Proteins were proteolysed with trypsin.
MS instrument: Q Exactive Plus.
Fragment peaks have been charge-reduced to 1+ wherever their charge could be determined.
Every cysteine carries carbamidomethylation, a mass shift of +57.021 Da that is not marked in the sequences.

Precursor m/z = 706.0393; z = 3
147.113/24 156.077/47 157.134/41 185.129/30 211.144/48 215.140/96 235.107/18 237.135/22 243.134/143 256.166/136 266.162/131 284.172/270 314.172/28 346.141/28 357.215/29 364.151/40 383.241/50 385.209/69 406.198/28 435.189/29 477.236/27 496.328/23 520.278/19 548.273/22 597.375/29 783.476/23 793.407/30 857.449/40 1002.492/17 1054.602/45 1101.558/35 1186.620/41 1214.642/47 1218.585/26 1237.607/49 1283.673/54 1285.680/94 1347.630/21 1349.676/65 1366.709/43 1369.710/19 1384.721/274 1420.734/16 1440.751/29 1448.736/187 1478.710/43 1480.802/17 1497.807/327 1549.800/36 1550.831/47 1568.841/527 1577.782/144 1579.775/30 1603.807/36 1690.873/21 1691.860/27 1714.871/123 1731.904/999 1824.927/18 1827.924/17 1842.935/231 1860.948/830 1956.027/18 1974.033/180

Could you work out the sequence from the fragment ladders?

Precursor m/z 706.0393, charge 3+, neutral mass 2115.096 Da.

y ions, from the C-terminus, starting at water plus a proton (19.018):
y1 147.113: +128.095 = K
y2 284.172: +137.059 = H
y3 383.241: +99.069 = V
y4 496.328: +113.087 = L/I
y5 597.375: +101.047 = T
y7 783.476: +186.101 = a gap that could be S + V
y9 1054.602: +271.126 = a gap that could be D + R
y11 1283.673: +229.071 = a gap that could be D + N
y12 1384.721: +101.048 = T
y13 1497.807: +113.086 = L/I
y14 1568.841: +71.034 = A
y15 1731.904: +163.063 = Y
y16 1860.948: +129.044 = E
y17 1974.033: +113.085 = L/I
Subtracting the last y ion from MH+: 142.07 = a gap consistent with A + A

b series read N-terminus first; origin at a proton (1.007):
b(n) 256.166: +255.159 = a gap that could be R + V
b(n) 385.209: +129.043 = E
b(n) 548.273: +163.064 = Y

From these steps alone: (142.07 Da)LEYALT(229.071 Da)(271.126 Da)(186.101 Da)TLVHK. Leu and Ile weigh the same, so both are written L.

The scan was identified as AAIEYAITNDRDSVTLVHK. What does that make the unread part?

- AA: calculated 142.074, observed 142.07
- ND: calculated 229.070, observed 229.071
- RD: calculated 271.128, observed 271.126
- SV: calculated 186.100, observed 186.101
The peptide's calculated mass is 2115.096 Da.

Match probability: 0.99
Identified fragments:
1731.90 y15
1860.95 y16
1568.84 y14
1497.81 y13
1384.72 y12
284.17 y2
1842.94 y16-18
1974.03 y17
243.13 internal IE
256.17 b3
266.16 y2-18
1714.87 y15-17
215.14 internal IT
385.21 b4
1283.67 y11
383.24 y3
1550.83 y14-18
1054.60 y9
1366.71 y12-18
157.13 internal AI-28
857.45 y15-18^2+
364.15 internal EYA
185.13 internal AI
597.38 y5
357.22 a4
346.14 internal EYA-18
314.17 internal AIE
406.20 internal IEY
477.24 internal AIEY
147.11 y1
496.33 y4
783.48 y7
548.27 b5
237.14 internal VH
520.28 a5
235.11 internal YA
1956.03 y17-18